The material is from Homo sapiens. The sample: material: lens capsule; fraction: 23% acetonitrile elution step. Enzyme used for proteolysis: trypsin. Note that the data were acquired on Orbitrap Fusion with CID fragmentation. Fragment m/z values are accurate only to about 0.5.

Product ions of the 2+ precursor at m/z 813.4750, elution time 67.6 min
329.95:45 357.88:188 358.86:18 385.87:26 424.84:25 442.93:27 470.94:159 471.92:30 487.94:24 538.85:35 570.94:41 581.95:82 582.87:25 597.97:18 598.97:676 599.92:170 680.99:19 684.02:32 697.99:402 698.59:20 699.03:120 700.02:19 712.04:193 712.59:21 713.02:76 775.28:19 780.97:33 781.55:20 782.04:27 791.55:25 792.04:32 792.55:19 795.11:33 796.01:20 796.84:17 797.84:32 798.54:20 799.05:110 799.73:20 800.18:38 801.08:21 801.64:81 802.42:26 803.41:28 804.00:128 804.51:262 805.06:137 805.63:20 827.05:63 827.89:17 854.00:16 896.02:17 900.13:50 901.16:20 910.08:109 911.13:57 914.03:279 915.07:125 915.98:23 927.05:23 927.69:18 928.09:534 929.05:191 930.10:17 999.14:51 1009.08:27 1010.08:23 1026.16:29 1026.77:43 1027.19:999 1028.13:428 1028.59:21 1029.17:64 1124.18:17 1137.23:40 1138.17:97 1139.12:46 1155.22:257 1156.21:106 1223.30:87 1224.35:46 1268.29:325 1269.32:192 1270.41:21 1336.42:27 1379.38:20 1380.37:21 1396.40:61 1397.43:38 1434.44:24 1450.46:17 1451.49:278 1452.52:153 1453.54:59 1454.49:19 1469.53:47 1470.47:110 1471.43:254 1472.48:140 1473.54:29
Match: (tmt)-QLQLSEVPVLDR
Reliability: confident, 99%
Next best: none in contention
Error: +0.2 ppm | Bonds covered: 9 of 11 | Organism: Homo sapiens | Neutral mass: 1624.935 Da
Annotation: y9 = 1027.19, y5 or b3 = 598.97, b6 = 928.09, y9 13C = 1028.13, y6 = 697.99, y11 = 1268.29, y8 = 914.03, b11 = 1451.49, y10 = 1155.22, b4 = 712.04, y11 13C = 1269.32, b6 13C = 929.05, b1 = 357.88, b2 = 470.94, b11 13C = 1452.52, parent-17(2+) = 805.06, parent-18(2+) = 804.00, y8 13C = 915.07, b5 = 799.05, b6-18 = 910.08, y10 13C = 1156.21, y10-17 = 1138.17, b9 = 1223.30, b3-17 or y5-17 = 581.95, y7 = 827.05, a6 = 900.13, b9 13C = 1224.35, y10-17 13C = 1139.12, a1 = 329.95, a3 = 570.94, y10-18 = 1137.23, a4 = 684.02, b2 13C = 471.92, b10 = 1336.42, a2 = 442.93, y3-17 = 385.87, b11-17 = 1434.44, b1 13C = 358.86, y7 13C = 827.89